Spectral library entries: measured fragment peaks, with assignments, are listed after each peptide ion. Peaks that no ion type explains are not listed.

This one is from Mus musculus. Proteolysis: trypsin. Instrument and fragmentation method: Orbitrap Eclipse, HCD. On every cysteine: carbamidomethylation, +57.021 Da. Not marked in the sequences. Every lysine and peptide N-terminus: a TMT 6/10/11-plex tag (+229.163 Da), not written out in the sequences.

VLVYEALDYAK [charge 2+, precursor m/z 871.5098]
136.076 / 11.5 <imm(Y)>
230.170 / 100.0 <tag ion>
301.244 / 16.7 <a1>
329.239 / 25.3 <b1>
376.276 / 33.2 <y1>
442.323 / 16.2 <b2>
541.391 / 9.8 <b3>
610.376 / 11.5 <y3>
904.535 / 4.3 <b6>
Assignment confidence: 99%

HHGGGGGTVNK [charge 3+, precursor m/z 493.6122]
110.071 / 98.2 <imm(H)>
230.170 / 100.0 <tag ion>
252.647 / 6.8 <b2 2+>
281.158 / 7.6 <b3 2+>
309.669 / 6.2 <b4 2+>
338.180 / 6.0 <b5 2+>
339.234 / 8.5 <a1>
366.690 / 8.2 <b6 2+>
367.229 / 32.7 <b1>
376.276 / 49.6 <y1>
395.201 / 11.4 <b7 2+>
490.318 / 25.5 <y2>
589.387 / 6.9 <y3>
Assignment confidence: 99%